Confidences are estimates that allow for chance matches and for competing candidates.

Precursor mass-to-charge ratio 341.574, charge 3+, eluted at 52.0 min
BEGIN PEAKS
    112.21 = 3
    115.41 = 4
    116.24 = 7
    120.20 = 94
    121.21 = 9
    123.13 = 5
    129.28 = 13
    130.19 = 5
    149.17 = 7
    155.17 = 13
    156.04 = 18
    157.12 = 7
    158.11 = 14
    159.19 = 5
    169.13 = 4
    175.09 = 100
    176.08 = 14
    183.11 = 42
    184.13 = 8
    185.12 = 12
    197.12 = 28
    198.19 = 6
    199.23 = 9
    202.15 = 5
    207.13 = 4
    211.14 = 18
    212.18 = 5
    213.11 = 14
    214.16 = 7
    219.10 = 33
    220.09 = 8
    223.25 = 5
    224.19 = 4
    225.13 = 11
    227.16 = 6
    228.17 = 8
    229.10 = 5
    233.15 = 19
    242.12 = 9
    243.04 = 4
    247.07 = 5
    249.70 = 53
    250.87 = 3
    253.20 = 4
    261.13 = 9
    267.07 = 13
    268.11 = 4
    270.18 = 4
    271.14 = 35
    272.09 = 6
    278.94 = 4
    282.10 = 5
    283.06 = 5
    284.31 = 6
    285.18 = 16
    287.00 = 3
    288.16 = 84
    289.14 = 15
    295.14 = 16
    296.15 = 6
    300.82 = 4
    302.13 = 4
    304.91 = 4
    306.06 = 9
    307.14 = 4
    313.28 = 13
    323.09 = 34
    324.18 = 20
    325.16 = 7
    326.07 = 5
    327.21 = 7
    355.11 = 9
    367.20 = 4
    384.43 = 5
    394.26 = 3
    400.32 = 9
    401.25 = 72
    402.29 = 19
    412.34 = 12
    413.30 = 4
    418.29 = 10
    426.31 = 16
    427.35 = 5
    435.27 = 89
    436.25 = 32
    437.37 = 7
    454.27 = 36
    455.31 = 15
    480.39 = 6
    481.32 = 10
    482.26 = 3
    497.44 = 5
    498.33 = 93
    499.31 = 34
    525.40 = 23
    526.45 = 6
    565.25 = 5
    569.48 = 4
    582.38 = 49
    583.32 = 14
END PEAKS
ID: KLVLAPILR
P(correct): 99%
Calculated mass: 1021.7012 Da | Explained intensity: 37% | Bond coverage: 6 of 8 | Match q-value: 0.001 | Organism: Methylorubrum extorquens | Observed mass: 1021.700 Da | Residues the ladder does not order: K1-L2, V3-L4
Labelled peaks: 175.09 [y1+]; 288.16 [y2+]; 401.25 [y3+]; 498.33 [y4+]; 249.70 [y4++]; 285.18 [y5++]; 242.12 [b2+]; 454.27 [b4+]; 525.40 [b5+]; 158.11 [y1-NH3+]; 225.13 [b2-NH3+]; 313.28 [a3+]; 402.29 [y3+ 13C]; 455.31 [b4+ 13C]; 499.31 [y4+ 13C]; 526.45 [b5+ 13C]

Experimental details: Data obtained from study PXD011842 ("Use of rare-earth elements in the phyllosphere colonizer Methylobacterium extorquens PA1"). The sample material stems from Methylorubrum extorquens PA1. Sample conditions: strain: PA1; material: bacterial cells; setting: in planta (Arabidopsis thaliana phyllosphere). Peptides were produced with trypsin as the protease. Instrument: Orbitrap Fusion, HCD. Low-resolution MS/MS; allow 0.5 m/z on fragment masses.